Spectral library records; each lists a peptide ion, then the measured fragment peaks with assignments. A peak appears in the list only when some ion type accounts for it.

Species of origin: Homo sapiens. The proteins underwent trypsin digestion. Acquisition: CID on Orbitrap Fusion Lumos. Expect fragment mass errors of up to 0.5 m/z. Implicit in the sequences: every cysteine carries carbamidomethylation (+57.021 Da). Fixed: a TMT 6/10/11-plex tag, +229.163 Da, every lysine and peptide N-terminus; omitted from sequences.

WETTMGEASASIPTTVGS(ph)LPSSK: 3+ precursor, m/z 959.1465
376.33(7) <y1>
611.87(13) <b9^2+>
642.89(17) <y11-H3PO4^2+>
646.55(9) <b3>
647.49(100) <y4>
648.52(6) <y4 iso1>
681.94(27) <b11-H2O^2+>
691.05(8) <b11^2+>
691.99(42) <y11^2+>
738.45(38) <b12-H2O^2+>
760.64(7) <y5>
846.70(6) <b14^2+>
878.58(10) <b5>
886.66(15) <y7-H3PO4>
888.14(7) <b15-H2O^2+>
926.62(62) <prec-H3PO4^3+>
927.58(11) <y6>
937.62(50) <b16-H2O^2+>
984.65(30) <y7>
1064.60(8) <b7>
1066.12(35) <b19-H3PO4^2+>
1083.63(6) <y8>
1135.58(9) <b8>
1222.67(5) <b9>
1284.83(13) <y11-H3PO4>
1293.69(11) <b10>
1362.72(13) <b11-H2O>
1380.71(9) <b11>
1382.81(54) <y11>
1383.81(7) <y11 iso1>
1475.84(33) <b12-H2O>
1476.78(5) <b12-H2O iso1>
1493.82(84) <b12>
1494.76(10) <b12 iso1>
Conf.: strong, 95%

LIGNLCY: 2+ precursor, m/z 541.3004
165.12(4) <y1-NH3>
182.10(17) <y1>
324.17(6) <y2-H2O>
342.17(51) <y2>
343.29(11) <b1>
455.27(8) <y3>
456.41(10) <b2>
532.69(45) <prec-H2O^2+>
626.39(8) <y5>
627.49(19) <b4>
739.43(12) <y6>
740.61(100) <b5>
883.59(3) <b6-NH3>
900.66(80) <b6>
Conf.: strong, 90%
Alternatives: LLGNICY (very weak, 5%)

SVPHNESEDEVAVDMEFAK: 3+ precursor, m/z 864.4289
376.34(24) <y1>
377.25(6) <y1 iso1>
416.23(5) <b2>
447.36(35) <y2>
448.30(12) <y2 iso1>
594.48(40) <y3>
650.43(7) <b4>
677.67(49) <b10^2+>
723.50(19) <y4>
727.17(60) <b11^2+>
762.78(100) <b12^2+>
812.29(45) <b13^2+>
854.64(10) <y5>
893.55(5) <b6>
935.20(9) <b15^2+>
969.57(27) <y6>
1068.64(16) <y7>
1073.42(30) <b17^2+>
1139.71(15) <y8>
Conf.: very strong, 99%